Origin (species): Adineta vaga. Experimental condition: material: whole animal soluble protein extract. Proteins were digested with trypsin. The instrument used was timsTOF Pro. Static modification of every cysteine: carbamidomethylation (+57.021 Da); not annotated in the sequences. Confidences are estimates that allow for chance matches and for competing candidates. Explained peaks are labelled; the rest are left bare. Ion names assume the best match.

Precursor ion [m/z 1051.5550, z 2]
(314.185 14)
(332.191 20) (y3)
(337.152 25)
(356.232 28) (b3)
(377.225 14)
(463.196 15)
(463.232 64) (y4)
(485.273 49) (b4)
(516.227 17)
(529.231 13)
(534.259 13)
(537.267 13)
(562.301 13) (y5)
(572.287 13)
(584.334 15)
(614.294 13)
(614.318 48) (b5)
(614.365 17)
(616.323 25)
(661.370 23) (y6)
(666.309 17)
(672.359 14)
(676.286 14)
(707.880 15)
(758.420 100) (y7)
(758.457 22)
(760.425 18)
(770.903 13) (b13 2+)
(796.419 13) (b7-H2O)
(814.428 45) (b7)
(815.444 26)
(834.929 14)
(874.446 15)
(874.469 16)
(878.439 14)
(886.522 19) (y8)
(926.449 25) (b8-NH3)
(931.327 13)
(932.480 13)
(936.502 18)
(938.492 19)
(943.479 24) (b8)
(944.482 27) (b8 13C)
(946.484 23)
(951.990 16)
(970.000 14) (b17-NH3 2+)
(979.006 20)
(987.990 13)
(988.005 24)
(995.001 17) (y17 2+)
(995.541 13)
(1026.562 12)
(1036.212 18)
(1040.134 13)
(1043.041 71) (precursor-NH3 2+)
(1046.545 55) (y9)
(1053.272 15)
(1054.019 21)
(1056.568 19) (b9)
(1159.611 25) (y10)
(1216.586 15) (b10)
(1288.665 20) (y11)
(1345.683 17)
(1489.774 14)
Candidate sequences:
1) LNKEESIELCKPVVMQGK | 0.99
Mods: only the fixed ones
Explained intensity: 53%
Bonds covered: 13 of 17